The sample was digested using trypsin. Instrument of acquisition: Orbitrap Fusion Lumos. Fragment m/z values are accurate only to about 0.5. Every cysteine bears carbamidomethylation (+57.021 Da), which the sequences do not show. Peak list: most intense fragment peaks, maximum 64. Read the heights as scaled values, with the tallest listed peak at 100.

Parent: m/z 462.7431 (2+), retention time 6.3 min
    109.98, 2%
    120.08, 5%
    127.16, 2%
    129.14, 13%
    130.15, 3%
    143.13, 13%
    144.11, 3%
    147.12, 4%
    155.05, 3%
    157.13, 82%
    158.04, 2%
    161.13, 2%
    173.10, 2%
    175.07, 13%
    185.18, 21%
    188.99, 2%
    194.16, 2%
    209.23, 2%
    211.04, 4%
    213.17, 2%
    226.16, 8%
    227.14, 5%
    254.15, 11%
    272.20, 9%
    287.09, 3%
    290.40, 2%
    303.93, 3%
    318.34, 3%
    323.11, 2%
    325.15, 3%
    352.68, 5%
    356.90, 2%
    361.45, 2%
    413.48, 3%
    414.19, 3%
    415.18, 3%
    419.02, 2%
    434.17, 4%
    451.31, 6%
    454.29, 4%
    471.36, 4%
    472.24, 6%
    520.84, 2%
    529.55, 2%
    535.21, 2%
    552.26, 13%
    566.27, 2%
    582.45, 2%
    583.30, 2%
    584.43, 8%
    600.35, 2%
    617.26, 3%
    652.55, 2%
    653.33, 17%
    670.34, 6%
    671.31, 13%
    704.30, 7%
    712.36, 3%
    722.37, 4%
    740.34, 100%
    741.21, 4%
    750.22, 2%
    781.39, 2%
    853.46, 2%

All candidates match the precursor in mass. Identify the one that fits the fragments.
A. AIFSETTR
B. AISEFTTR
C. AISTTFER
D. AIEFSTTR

The answer is AISTTFER, option C.

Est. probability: 99%
Labelled peaks: y6 (740.34), a2 or y1-18 (157.13), b2 (185.18), y5 (653.33), y4 (552.26), y1 (175.07), b3-18 (254.15), b3 (272.20), y3 (451.31), imm(F) (120.08), y3-17 (434.17), y6 13C (741.21), y2-17 (287.09), y4-17 (535.21)